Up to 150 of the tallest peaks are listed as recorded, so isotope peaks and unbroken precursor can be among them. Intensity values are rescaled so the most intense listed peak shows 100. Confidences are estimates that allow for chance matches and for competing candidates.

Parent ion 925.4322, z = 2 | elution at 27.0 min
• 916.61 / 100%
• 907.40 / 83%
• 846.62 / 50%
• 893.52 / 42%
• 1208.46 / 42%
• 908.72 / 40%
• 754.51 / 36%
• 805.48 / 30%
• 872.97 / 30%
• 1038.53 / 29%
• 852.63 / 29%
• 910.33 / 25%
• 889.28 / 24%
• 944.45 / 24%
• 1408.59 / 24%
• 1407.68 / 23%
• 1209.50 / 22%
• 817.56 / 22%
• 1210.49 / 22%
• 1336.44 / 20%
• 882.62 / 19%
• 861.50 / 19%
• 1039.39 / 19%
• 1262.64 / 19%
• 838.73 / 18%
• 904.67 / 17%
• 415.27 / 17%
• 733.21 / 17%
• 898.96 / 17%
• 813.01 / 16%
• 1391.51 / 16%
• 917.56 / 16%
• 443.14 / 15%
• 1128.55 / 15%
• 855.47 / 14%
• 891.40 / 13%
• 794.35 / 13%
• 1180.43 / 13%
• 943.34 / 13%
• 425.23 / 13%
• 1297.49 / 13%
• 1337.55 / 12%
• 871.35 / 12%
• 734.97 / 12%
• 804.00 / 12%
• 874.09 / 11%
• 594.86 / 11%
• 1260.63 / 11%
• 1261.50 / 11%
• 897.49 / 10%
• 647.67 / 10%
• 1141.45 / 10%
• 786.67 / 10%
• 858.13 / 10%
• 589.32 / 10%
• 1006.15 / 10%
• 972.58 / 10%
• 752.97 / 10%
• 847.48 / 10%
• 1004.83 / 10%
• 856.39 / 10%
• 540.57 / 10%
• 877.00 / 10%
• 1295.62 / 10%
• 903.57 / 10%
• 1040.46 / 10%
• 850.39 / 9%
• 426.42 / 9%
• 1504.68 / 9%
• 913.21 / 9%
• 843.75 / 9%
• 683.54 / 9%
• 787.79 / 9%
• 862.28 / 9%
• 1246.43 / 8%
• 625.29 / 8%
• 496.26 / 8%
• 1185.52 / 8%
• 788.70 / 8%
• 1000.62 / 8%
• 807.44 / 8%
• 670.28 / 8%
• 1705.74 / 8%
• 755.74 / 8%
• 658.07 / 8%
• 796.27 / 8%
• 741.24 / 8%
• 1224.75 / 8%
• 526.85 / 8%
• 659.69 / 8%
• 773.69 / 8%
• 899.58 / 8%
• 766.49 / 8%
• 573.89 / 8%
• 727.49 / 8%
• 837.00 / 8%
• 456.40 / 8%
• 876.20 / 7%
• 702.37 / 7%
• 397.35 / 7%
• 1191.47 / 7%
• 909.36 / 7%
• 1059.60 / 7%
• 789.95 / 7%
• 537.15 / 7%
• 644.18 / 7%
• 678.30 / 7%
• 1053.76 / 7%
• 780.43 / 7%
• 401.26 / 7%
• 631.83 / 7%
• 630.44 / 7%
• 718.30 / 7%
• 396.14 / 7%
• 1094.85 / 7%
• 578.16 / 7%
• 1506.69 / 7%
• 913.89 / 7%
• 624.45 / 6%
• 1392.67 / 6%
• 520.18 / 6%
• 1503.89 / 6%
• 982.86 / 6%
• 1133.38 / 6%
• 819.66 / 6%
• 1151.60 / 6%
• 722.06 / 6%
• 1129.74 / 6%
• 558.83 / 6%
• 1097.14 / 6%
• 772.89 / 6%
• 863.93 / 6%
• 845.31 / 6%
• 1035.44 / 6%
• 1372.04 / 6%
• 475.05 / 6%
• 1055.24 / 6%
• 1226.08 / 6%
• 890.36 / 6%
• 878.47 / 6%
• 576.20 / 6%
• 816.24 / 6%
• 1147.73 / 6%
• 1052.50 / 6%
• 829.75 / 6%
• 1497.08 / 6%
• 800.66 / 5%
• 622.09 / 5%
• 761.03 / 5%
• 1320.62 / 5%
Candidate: SAGGGIAQGLMGNAQEM[+15.9949]NK [0.99]
PTMs: oxidation on M17 | Molecular formula: C73H124N24O28S2 | Calculated monoisotopic mass: 1848.8458 Da | Backbone bonds with an ion: 10 of 18 | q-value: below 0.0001 | Measured neutral mass: 1848.850 Da | Stretches of unproven order: S1-A2, G3-I6, N13-A14, E16-K19
Interpreted peaks:
  415.27 a6
  425.23 b6-18
  443.14 b6
  496.26 b7-18
  537.15 y4
  624.45 b8-18
  625.29 b8-17
  718.30 y6-18
  794.35 b10-18
  846.62 y17^2
  850.39 y7
  872.97 y18-18^2
  907.40 y8
  916.61 parent-18^2
  943.34 b11
  1000.62 b12
  1038.53 y9
  1039.39 y9 13C
  1151.60 y10
  1185.52 b14
  1191.47 y11-17
  1208.46 y11
  1209.50 y11 13C
  1295.62 b15-18
  1336.44 y12
  1337.55 y12 13C
  1407.68 y13
  1408.59 y13 13C

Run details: Sample source (organism): Eubacterium limosum. The protease used was trypsin. MS used: Orbitrap Fusion. The fragment scans are low resolution (about ±0.5 m/z).